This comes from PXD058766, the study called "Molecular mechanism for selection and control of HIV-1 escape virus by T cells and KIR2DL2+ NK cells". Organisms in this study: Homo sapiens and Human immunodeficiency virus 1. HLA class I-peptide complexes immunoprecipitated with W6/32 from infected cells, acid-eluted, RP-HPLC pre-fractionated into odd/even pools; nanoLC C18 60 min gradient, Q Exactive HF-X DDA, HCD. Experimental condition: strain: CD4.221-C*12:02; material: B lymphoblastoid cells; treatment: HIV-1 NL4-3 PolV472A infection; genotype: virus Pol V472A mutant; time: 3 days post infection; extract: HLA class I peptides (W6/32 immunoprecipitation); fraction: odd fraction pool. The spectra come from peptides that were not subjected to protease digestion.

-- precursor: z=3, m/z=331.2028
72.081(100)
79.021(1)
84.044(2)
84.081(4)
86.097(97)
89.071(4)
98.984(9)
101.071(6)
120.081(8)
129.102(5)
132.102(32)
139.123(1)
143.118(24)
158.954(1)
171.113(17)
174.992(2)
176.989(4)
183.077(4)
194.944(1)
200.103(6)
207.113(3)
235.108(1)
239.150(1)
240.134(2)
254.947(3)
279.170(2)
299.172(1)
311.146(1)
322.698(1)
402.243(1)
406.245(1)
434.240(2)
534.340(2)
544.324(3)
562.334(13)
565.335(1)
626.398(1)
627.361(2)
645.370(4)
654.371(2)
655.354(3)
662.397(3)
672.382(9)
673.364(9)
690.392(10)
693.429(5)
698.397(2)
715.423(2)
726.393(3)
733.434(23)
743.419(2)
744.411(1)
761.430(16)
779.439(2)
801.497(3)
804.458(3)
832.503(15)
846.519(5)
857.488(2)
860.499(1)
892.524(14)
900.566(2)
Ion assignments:
| m/z | ion |
|---|---|
| 132.102 | y1 +L |
| 279.170 | y2 +F |
| 565.335 | y5 +KAS |
| 693.429 | y6 +K |
| 892.524 | y8 +AQ |
| 171.113 | b2 +VA |
| 299.172 | b3 +Q |
| 626.398 | b6 +KKA |
| 860.499 | b8 +SF |
| 804.458 | y7-NH3 |
| 402.243 | y7-H2O++ |
| 143.118 | a2 |
| 832.503 | a8 |
| 200.103 | internal AQ |
| 207.113 | internal SF-CO |
| 235.108 | internal SF |
| 434.240 | internal KASF |
| 72.081 | imm V |
| 84.044 | imm Q-NH3 |
| 84.081 | imm K-NH3 |
| 86.097 | imm L/I |
| 101.071 | imm Q |
| 120.081 | imm F |
Proposed sequence: VAQKKASFL
Estimated probability: 99%
Monoisotopic mass: 990.5862 Da
Share of listed intensity explained: 68%
Cleavages seen: 7 of 8
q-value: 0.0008
Protein match: Large ribosomal subunit protein uL18 (RPL5, P46777)